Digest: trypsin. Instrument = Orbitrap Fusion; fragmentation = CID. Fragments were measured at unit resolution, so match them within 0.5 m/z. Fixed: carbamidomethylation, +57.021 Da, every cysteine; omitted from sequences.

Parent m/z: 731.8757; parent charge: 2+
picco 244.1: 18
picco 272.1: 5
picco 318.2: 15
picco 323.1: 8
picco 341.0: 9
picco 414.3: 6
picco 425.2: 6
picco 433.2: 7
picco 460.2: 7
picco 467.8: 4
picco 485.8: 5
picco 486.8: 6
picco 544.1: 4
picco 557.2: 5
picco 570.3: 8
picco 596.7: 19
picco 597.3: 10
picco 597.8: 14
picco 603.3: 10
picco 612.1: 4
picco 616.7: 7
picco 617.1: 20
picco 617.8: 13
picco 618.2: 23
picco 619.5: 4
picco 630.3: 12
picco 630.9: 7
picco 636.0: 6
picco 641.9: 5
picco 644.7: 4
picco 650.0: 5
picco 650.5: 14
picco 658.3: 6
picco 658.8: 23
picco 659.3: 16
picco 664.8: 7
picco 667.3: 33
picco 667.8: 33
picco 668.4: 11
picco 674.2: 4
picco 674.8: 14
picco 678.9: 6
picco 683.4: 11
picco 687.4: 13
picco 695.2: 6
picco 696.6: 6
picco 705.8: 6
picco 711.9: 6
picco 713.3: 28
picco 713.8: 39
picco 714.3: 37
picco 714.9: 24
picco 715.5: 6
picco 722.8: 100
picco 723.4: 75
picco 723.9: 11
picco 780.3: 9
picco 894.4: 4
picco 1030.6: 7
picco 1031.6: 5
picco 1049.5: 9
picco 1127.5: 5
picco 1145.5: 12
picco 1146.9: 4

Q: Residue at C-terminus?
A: Residue: lysine (K).

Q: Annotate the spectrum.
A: 318.2 = y3; 433.2 = y4; 570.3 = y5; 1049.5 = y10; 603.3 = y11++; 667.8 = y12++; 414.3 = b3; 1030.6 = b9; 1145.5 = b10; 1127.5 = b10-H2O; 683.4 = y6 or b6; 780.3 = y7 or b7; 722.8 = prec-H2O++

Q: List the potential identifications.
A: EQRPTAPLHDNGK, 99%

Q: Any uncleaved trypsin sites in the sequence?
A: No.

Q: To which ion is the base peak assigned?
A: The peak at m/z 722.8 is the ion prec-H2O++, which here means the whole peptide after loss of water.

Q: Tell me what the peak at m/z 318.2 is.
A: The peak at m/z 318.2 is the ion y3, which here means the last 3 residues (NGK), charge 1+.

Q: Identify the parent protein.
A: Nuclear pore complex protein NUP98A (NUP98A, Q8RY25), residues 791 to 803 (other genes whose proteins hold it: 2).